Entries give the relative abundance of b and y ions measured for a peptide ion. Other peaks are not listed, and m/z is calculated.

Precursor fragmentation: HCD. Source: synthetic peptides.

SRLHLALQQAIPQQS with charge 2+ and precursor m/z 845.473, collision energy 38
[106.050,80] <y1>,
[234.108,519] <y2>,
[244.140,140] <b2>,
[357.224,40] <b3>,
[362.167,150] <y3>,
[396.248,220] <b7++>,
[459.220,929] <y4>,
[460.277,390] <b8++>,
[494.283,220] <b4>,
[524.307,579] <b9++>,
[559.825,250] <b10++>,
[572.304,40] <y5>,
[607.367,190] <b5>,
[678.405,270] <b6>,
[791.489,380] <b7>,
[919.547,330] <b8>,
[1047.606,350] <b9>,
[1118.643,999] <b10>,
[1231.727,470] <b11>

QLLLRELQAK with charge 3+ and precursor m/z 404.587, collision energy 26
[147.113,140] <y1>,
[218.150,100] <y2>,
[242.150,30] <b2>,
[346.208,40] <y3>,
[372.722,410] <y6++>,
[429.264,929] <y7++>,
[459.293,30] <y4>,
[485.806,999] <y8++>,
[533.324,110] <b9++>,
[542.348,190] <y9++>,
[588.335,50] <y5>,
[753.462,60] <b6>,
[866.546,10] <b7>

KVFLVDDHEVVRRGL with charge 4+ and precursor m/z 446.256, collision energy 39
[132.102,10] <y1>,
[189.123,10] <y2>,
[228.171,30] <b2>,
[322.526,90] <y8+++>,
[345.224,70] <y3>,
[350.235,80] <y6++>,
[360.868,30] <y9+++>,
[375.239,60] <b3>,
[399.211,10] <y10+++>,
[409.226,20] <b7++>,
[414.756,170] <y7++>,
[432.234,10] <y11+++>,
[483.286,999] <y8++>,
[488.323,50] <b4>,
[540.799,300] <y9++>,
[542.277,70] <b9++>,
[587.392,20] <b5>,
[591.811,80] <b10++>,
[598.313,290] <y10++>,
[647.847,410] <y11++>,
[699.462,30] <y6>,
[704.389,160] <y12++>,
[777.923,50] <y13++>,
[828.505,20] <y7>

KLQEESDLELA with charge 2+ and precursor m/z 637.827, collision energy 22
[203.139,330] <y2>,
[332.182,30] <y3>,
[370.245,30] <b3>,
[415.698,10] <b7++>,
[472.240,50] <b8++>,
[499.287,20] <b4>,
[536.761,370] <b9++>,
[593.304,280] <b10++>,
[628.330,30] <b5>,
[715.362,20] <b6>,
[830.389,70] <b7>,
[943.473,140] <b8>,
[1072.516,999] <b9>,
[1185.600,10] <b10>

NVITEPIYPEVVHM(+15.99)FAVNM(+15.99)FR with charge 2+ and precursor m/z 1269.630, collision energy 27
[214.119,384] <b2>,
[327.203,307] <b3>,
[428.250,77] <b4>,
[557.293,230] <b5>,
[583.266,77] <y4>,
[767.430,154] <b7>,
[804.887,77] <y13++>,
[886.418,154] <y14++>,
[930.493,154] <b8>,
[991.487,999] <y16++>,
[1056.008,77] <y17++>,
[1106.532,230] <y18++>,
[1163.074,154] <y19++>,
[1184.534,230] <y9>,
[1608.766,692] <y13>,
[1771.829,154] <y14>,
[1981.966,307] <y16>

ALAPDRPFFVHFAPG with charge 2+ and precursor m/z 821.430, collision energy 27
[173.092,160] <y2>,
[185.128,40] <b2>,
[244.129,50] <y3>,
[256.166,20] <b3>,
[508.272,10] <b9++>,
[528.257,40] <y5>,
[557.806,20] <b10++>,
[624.346,10] <b6>,
[626.335,639] <b11++>,
[693.851,30] <y12++>,
[699.870,589] <b12++>,
[721.399,60] <b7>,
[729.370,20] <y13++>,
[735.388,999] <b13++>,
[868.468,10] <b8>,
[1015.536,40] <b9>,
[1114.604,240] <b10>,
[1251.663,60] <b11>,
[1386.695,10] <y12>,
[1398.732,30] <b12>,
[1469.769,40] <b13>

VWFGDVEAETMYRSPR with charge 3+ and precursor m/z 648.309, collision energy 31
[175.119,10] <y1>,
[258.156,150] <y4++>,
[286.155,180] <b2>,
[359.204,10] <y3>,
[455.732,20] <y7++>,
[555.772,50] <y9++>,
[620.293,60] <y10++>,
[669.827,140] <y11++>,
[727.341,50] <y12++>,
[755.851,350] <y13++>,
[829.386,999] <y14++>,
[922.425,90] <y15++>

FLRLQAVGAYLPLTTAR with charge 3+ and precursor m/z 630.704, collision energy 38
[175.119,200] <y1>,
[246.156,10] <y2>,
[261.160,50] <b2>,
[329.698,100] <y6++>,
[347.204,10] <y3>,
[365.224,10] <b6++>,
[417.261,30] <b3>,
[448.251,220] <y4>,
[530.345,30] <b4>,
[561.336,130] <y5>,
[658.388,999] <y6>,
[729.441,110] <b6>,
[771.472,110] <y7>,
[828.509,40] <b7>,
[885.531,110] <b8>,
[934.536,70] <y8>,
[956.568,270] <b9>,
[1005.573,10] <y9>,
[1062.594,60] <y10>,
[1119.631,140] <b10>,
[1232.715,10] <b11>

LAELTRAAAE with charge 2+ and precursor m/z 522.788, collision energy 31
[148.060,370] <y1>,
[185.128,799] <b2>,
[219.098,310] <y2>,
[290.135,10] <y3>,
[314.171,350] <b3>,
[342.706,20] <b6++>,
[366.206,20] <y7++>,
[378.224,40] <b7++>,
[413.743,40] <b8++>,
[427.255,30] <b4>,
[449.261,10] <b9++>,
[466.246,20] <y9++>,
[517.273,130] <y5>,
[528.303,20] <b5>,
[618.321,539] <y6>,
[684.404,60] <b6>,
[731.405,589] <y7>,
[755.441,60] <b7>,
[826.478,230] <b8>,
[860.447,999] <y8>,
[897.515,130] <b9>,
[931.484,509] <y9>

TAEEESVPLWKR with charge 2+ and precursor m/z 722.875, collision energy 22
[173.092,140] <b2>,
[175.119,90] <y1>,
[302.135,110] <b3>,
[303.214,70] <y2>,
[431.177,120] <b4>,
[489.293,50] <y3>,
[507.790,20] <y8++>,
[560.220,110] <b5>,
[572.311,170] <y9++>,
[602.377,20] <y4>,
[636.833,539] <y10++>,
[647.252,80] <b6>,
[672.351,90] <y11++>,
[699.430,999] <y5>,
[746.320,130] <b7>,
[798.498,110] <y6>,
[885.531,270] <y7>,
[1014.573,170] <y8>,
[1143.616,130] <y9>,
[1270.631,10] <b11>,
[1272.658,60] <y10>

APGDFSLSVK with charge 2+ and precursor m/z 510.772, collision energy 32
[147.113,90] <y1>,
[169.097,70] <b2>,
[226.119,10] <b3>,
[246.181,30] <y2>,
[333.213,70] <y3>,
[341.146,30] <b4>,
[446.297,20] <y4>,
[475.253,999] <y9++>,
[533.329,70] <y5>,
[680.398,110] <y6>,
[688.330,20] <b7>,
[795.425,110] <y7>,
[852.446,529] <y8>,
[949.499,60] <y9>

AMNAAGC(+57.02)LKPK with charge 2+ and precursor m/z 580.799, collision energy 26
[147.113,130] <y1>,
[203.085,290] <b2>,
[244.166,739] <y2>,
[317.128,460] <b3>,
[372.261,100] <y3>,
[388.165,280] <b4>,
[422.739,40] <y8++>,
[459.202,170] <b5>,
[479.761,929] <y9++>,
[545.281,290] <y10++>,
[645.375,90] <y5>,
[676.254,30] <b7>,
[702.397,859] <y6>,
[773.434,999] <y7>,
[789.338,110] <b8>,
[844.471,509] <y8>,
[917.433,140] <b9>,
[958.514,829] <y9>